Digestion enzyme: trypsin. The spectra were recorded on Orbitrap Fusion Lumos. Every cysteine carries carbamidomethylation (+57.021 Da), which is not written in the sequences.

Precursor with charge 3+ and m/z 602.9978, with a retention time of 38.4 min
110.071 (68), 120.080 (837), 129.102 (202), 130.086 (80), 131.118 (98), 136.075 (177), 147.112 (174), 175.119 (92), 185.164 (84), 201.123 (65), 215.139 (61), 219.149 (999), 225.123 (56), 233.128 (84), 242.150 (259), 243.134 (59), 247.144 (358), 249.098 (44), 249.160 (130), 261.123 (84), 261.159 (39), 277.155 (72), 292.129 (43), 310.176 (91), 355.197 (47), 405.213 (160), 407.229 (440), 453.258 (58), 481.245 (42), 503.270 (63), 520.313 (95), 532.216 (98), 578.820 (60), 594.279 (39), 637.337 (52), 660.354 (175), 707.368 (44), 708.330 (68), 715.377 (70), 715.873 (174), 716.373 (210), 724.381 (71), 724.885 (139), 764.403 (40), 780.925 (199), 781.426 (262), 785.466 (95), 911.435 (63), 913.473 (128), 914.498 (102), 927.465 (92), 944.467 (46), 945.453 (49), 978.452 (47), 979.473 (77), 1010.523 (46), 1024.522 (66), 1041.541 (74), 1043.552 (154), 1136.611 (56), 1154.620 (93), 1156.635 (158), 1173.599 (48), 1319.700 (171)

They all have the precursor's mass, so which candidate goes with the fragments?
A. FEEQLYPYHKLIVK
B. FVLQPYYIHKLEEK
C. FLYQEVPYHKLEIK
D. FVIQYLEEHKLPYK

Option D.

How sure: firm
Fragment matches:
110.07  imm H
120.08  imm F
129.10  y1-H2O
130.09  y1-NH3
136.08  imm Y
147.11  y1
215.14  int. LE-CO
219.15  a2
225.12  int. LE-H2O
233.13  int. PY-CO
242.15  int. IQ
243.13  int. LE
247.14  b2
249.16  int. YL-CO
261.12  int. PY
277.16  int. YL
292.13  int. QY
310.18  y2
405.21  int. IQY
407.23  y3
520.31  y4
578.82  y9 2+
660.35  y10 2+
715.38  y11-H2O 2+
715.87  y11-NH3 2+
716.37  y11-NH3 2+ 13C
724.38  y11 2+
780.93  y12 2+
781.43  y12 2+ 13C
785.47  y6
1043.55  y8
1156.64  y9
1319.70  y10